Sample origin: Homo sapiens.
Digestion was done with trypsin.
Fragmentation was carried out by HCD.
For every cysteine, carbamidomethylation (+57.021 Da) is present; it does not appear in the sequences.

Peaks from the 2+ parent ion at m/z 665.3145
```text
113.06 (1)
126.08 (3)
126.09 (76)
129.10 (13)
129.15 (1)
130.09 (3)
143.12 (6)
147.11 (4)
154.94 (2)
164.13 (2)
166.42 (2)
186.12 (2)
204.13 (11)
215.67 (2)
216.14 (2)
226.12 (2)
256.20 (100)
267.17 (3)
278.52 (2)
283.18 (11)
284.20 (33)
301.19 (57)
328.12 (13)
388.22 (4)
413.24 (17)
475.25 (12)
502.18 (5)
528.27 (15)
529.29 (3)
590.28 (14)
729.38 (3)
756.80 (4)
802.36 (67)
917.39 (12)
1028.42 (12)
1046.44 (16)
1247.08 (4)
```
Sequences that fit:
#1 (+42.01)-KLEDPDDSSPGK [almost certain, 99%]
Modified residues: acetylation on the N-terminus | Calculated monoisotopic mass: 1328.6096 Da | Mass error: +3.7 ppm | Intensity explained: 80% | Bond coverage: 9 of 11 | Source protein: Raftlin-2 (RFTN2, Q52LD8) | Protein positions: 7-18 | Species: Homo sapiens | Order not fixed by the main ion series: K1-L2, P5-D6
Fragment matches: 256.20 -> a2, 802.36 -> y8, 301.19 -> y3, 284.20 -> b2, 413.24 -> b3, 1046.44 -> y10, 528.27 -> b4, 590.28 -> y6, 328.12 -> int DPD, 129.10 -> y1-H2O, 1028.42 -> y10-H2O, 475.25 -> y5, 917.39 -> y9, 283.18 -> y3-H2O, 204.13 -> y2, 143.12 -> a1, 502.18 -> int PDDSS, 147.11 -> y1, 388.22 -> y4, 267.17 -> b2-NH3, 130.09 -> y1-NH3, 186.12 -> y2-H2O